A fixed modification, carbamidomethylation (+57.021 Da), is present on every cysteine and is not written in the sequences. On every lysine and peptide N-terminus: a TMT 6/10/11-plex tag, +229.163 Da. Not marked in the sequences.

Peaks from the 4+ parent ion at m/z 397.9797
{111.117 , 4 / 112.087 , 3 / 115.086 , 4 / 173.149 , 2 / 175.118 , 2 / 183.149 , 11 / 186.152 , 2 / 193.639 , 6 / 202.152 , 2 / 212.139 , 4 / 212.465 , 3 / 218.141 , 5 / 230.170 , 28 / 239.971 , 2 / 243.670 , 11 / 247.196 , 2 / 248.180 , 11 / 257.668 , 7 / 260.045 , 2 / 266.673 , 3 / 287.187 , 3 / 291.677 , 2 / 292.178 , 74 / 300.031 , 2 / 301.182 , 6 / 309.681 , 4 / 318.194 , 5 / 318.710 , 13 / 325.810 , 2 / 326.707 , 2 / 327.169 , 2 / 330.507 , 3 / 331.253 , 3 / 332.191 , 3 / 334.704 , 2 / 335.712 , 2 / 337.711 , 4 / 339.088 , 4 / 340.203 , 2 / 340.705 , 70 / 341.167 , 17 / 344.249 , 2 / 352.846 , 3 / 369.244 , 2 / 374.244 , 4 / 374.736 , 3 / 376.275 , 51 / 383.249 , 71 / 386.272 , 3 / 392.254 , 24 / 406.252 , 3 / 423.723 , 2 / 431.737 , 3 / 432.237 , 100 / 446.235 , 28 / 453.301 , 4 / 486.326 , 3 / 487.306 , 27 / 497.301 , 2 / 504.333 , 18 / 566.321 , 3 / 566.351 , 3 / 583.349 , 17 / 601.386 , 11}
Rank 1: RQS(+79.97)PLPPQK [99%]
Calculated mass: 1587.8904 Da
Cleavages seen: 7 of 8
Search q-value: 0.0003
Source protein: Protein SET (SET, Q01105)
Position in protein: 5-13
Taxon: Homo sapiens
Measured neutral mass: 1587.890 Da
Interpreted peaks:
292.18  b3-H3PO4(2+)
340.71  b4-H3PO4(2+)
376.28  y1
446.24  b5(2+)
230.17  tag ion
487.31  y2-NH3
504.33  y2
341.17  b3(2+)
583.35  b3-H3PO4
601.39  y3
257.67  b2(2+)
193.64  b1(2+)
112.09  immonium R-NH3
386.27  b1
486.33  y2-H2O
497.30  b2-NH3

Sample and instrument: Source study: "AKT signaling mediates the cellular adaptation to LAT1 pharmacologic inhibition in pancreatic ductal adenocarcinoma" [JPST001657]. Species of origin: Homo sapiens. Cell lysates digested, labelled with tandem mass tags, phosphopeptides enriched by immobilized metal affinity chromatography (stepwise elution fractions); LC-MS/MS on a Q Exactive with MS2-based TMT quantitation. Digestion of the proteins employed trypsin. These spectra were measured on Q Exactive.